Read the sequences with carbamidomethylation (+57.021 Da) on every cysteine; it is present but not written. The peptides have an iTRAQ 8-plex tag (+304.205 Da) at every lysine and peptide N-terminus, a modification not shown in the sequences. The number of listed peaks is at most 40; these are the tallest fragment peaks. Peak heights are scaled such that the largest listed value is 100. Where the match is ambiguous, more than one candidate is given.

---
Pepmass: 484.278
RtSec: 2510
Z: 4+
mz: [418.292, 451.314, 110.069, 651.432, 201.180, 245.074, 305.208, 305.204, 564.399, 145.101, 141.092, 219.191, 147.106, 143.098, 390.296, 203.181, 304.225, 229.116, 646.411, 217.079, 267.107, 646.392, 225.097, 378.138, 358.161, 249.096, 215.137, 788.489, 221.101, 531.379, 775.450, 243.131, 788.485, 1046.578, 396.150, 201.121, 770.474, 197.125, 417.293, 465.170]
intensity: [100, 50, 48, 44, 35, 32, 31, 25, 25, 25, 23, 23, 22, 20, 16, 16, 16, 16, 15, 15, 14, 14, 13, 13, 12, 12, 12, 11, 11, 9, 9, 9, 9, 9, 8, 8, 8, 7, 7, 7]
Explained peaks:
451.314	y1
564.399	y2
651.432	y3
788.489	y4
1046.578	y6
418.292	b1
531.379	b2
646.411	b3
775.450	b4
770.474	y4-H2O
390.296	a1
201.121	int(SI)
215.137	int(EI-CO)
217.079	int(DE-CO)
225.097	int(HS)
229.116	int(LD)
243.131	int(EI)
245.074	int(DE)
249.096	int(EH-H2O)
267.107	int(EH)
358.161	int(LDE)
378.138	int(EEH-H2O)
396.150	int(EEH)
110.069	imm(H)
Peptide call: ILDEIEEHSIK
Certainty: very strong, 99%
Elemental formula: C72[13C]14H144N20[15N]2O27
Theoretical neutral mass: 1933.0982 Da
Cleavages seen: 9 of 10
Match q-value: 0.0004
Source protein: Septin-2 (Septin2, P42208)
Location: 199-209
Species: Mus musculus
Measured neutral mass: 1933.083 Da
Order taken from the database: none

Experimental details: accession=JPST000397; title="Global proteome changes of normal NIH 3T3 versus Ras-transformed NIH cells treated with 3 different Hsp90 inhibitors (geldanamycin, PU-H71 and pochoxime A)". Species: Mus musculus. Experimental condition: material: cultured fibroblast cells; time: 24 h treatment; medium: DMEM with 10% fetal bovine serum; mixed in run: normal NIH-3T3 and Ras-transformed NIH-3T3 cells treated with vehicle (DMSO), geldanamycin, PU-H71 or pochoxime A. The protease used was trypsin. Tandem mass spectra were obtained on TripleTOF 5600.